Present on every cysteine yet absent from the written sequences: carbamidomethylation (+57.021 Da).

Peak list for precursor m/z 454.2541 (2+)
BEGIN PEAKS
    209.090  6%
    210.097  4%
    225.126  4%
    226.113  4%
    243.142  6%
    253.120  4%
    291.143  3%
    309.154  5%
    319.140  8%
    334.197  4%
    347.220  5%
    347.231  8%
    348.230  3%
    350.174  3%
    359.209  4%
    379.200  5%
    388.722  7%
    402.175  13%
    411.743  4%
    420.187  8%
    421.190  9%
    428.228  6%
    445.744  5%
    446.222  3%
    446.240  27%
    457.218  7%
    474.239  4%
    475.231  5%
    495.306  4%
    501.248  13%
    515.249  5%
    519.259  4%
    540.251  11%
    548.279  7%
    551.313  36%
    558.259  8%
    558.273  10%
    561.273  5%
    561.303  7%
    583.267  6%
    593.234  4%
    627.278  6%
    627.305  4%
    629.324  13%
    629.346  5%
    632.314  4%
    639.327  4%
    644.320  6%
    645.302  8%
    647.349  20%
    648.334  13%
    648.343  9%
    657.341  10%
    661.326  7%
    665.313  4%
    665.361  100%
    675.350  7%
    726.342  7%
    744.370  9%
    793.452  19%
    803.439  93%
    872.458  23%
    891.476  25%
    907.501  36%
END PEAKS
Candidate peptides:
1. NKNGFTVK	0.98
Mods: none | Precursor error: +1.5 ppm | Matched intensity: 36% | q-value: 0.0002 | Source protein: OmpW family outer membrane cation channel (ompW, A0A0H3C811) | Residues: 145-152 | Protein's organism: Caulobacter vibrioides | Precursor neutral mass: 906.494 Da
Identified fragments: 665.361 y6, 551.313 y5, 647.349 y6-H2O, 793.452 y7, 648.334 y6-NH3, 744.370 b7-NH3, 347.231 y3, 319.140 int NGF, 645.302 b6-NH3, 420.187 int NGFT, 388.722 y7-NH3 2+, 243.142 b2, 644.320 b6-H2O, 445.744 prec-NH3 2+, 561.273 b5, 226.113 b2-NH3

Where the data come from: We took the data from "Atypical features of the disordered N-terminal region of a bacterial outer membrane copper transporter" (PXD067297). Sample species: Caulobacter vibrioides NA1000. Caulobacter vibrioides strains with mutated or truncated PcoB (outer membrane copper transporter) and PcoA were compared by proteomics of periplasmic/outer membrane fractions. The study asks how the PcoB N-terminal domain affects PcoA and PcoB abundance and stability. Sample details: strain: NA1000; medium: PYE. Digestion protease: trypsin. The experiment used timsTOF Pro as its mass spectrometer.